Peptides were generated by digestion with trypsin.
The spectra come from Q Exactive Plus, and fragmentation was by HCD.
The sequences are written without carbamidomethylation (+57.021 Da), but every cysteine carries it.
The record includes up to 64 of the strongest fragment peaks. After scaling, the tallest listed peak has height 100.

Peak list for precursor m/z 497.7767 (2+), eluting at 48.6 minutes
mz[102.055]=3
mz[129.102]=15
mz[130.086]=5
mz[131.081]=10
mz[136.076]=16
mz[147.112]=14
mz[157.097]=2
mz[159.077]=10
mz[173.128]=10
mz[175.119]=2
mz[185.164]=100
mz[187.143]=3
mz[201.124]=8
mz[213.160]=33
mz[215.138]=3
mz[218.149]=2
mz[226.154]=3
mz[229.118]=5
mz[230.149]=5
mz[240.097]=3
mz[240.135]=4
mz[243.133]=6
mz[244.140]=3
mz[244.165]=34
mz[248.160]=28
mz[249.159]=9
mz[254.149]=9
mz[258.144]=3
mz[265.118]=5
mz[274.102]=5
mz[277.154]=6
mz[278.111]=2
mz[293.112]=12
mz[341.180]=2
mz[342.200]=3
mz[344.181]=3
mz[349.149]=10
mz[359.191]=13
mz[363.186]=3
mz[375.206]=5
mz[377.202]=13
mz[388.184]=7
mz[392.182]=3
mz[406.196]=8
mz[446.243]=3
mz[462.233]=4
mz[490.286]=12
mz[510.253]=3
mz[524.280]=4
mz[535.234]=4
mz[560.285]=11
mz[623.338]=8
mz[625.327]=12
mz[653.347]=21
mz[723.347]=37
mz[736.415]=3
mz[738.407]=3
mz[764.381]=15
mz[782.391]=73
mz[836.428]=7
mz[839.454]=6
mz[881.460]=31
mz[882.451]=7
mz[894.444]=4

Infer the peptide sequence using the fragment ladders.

The precursor at m/z 497.7767 with charge 2+ has a neutral mass of 993.539 Da.

The y series is read from the C-terminus and starts from water plus a proton (19.018):
y1 147.112: +128.094 = K
y2 248.160: +101.048 = T
y3 377.202: +129.042 = E
y4 490.286: +113.084 = L/I
y5 653.347: +163.061 = Y
y6 782.391: +129.044 = E
y7 881.460: +99.069 = V
Subtracting the last y ion from MH+: 113.09 = L/I

The b series goes from the N-terminus, and its starting value is a proton (1.007):
b2 213.160: +212.153 = tentatively L/I + V, order unknown
b3 342.200: +129.040 = E

The matching sequence is IVEYLETK, which has a calculated mass of 993.538 Da. These steps cannot tell L from I.

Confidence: firm, 99%
Identified fragments: a2 at 185.164, y6 at 782.391, b2 at 213.160, y7 at 881.460, y2 at 248.160, y5 at 653.347, imm. Y at 136.076, y1-H2O at 129.102, y6-H2O at 764.381, y1 at 147.112, y3-H2O at 359.191, y3 at 377.202, internal EY at 293.112, y4 at 490.286, internal YL-CO at 249.159, internal EYL at 406.196, internal VE-CO at 201.124, internal EYL-H2O at 388.184, internal YL at 277.154, internal LE at 243.133, internal EY-CO at 265.118, internal VE at 229.118, y1-NH3 at 130.086, y2-H2O at 230.149, internal VEY at 392.182, b3 at 342.200, internal LE-CO at 215.138, imm. E at 102.055, internal LET at 344.181
Probable second peptide in the scan: ASIYNAMPK (2+), giving b2 at 159.077, y2 at 244.165, y3 at 375.206, y4 at 446.243, y5 at 560.285, y6 at 723.347, y7 at 836.428